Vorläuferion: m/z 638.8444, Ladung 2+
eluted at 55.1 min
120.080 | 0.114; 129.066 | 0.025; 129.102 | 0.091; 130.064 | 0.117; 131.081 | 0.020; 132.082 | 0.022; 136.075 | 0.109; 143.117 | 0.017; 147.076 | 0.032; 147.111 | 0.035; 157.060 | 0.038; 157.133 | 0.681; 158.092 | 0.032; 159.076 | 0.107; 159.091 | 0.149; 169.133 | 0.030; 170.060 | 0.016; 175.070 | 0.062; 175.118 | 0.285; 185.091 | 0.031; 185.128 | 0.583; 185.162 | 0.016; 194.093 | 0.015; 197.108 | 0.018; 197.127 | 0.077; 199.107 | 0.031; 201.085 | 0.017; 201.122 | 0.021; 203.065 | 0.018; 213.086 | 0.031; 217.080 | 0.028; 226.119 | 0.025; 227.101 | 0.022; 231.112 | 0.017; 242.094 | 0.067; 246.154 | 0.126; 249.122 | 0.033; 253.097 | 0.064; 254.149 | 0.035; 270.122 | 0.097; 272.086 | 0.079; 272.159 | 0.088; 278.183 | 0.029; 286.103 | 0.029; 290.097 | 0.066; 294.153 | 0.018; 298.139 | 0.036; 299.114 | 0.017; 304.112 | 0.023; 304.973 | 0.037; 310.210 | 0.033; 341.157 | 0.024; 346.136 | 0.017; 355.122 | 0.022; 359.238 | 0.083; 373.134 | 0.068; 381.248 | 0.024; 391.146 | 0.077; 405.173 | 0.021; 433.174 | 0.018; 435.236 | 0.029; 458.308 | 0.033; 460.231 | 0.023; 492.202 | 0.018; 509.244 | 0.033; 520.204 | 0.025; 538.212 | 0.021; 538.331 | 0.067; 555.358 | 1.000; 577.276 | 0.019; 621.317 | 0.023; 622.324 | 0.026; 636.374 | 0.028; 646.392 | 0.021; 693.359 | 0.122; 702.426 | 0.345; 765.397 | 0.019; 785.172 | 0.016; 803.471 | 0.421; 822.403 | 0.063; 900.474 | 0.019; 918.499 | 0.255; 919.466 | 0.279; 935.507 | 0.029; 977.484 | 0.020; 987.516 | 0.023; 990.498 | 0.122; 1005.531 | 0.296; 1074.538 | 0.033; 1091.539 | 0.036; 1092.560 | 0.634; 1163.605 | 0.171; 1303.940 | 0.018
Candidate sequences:
- LASSDTFPVIAR - 99%
PTMs: none; Chemical formula: C57H93N15O18; Error: -6.3 ppm; Matched intensity: 72%; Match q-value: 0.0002; Species: Mus musculus; Neutral mass: 1275.674 Da
Fragment assignments: 120.080 is immonium F, 131.081 is int(AS-CO), 147.076 is int(SS-CO), 157.060 is int(SS-H2O), 157.133 is a2, 158.092 is y1-NH3, 159.076 is int(AS), 169.133 is int(PV-CO), 175.070 is int(SS), 175.118 is y1, 185.128 is b2, 197.127 is int(PV), 203.065 is int(SD), 217.080 is int(DT), 231.112 is int(TF-H2O), 246.154 is y2, 249.122 is int(TF), 254.149 is b3-H2O, 272.086 is int(SSD-H2O), 272.159 is b3, 286.103 is int(SDT-H2O), 290.097 is int(SSD), 304.112 is int(SDT), 310.210 is int(PVI), 359.238 is y3, 381.248 is int(PVIA), 391.146 is int(SSDT), 458.308 is y4, 538.331 is y5-NH3, 555.358 is y5, 702.426 is y6, 803.471 is y7, 918.499 is y8, 987.516 is y9-H2O, 1005.531 is y9, 1092.560 is y10, 1163.605 is y11

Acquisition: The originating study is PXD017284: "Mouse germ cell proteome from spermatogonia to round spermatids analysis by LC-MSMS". This one is from Mus musculus. Sample details: material: male germ cells; fraction: fraction 3. Digestion was done with trypsin. Instrument = Q Exactive HF; fragmentation = HCD.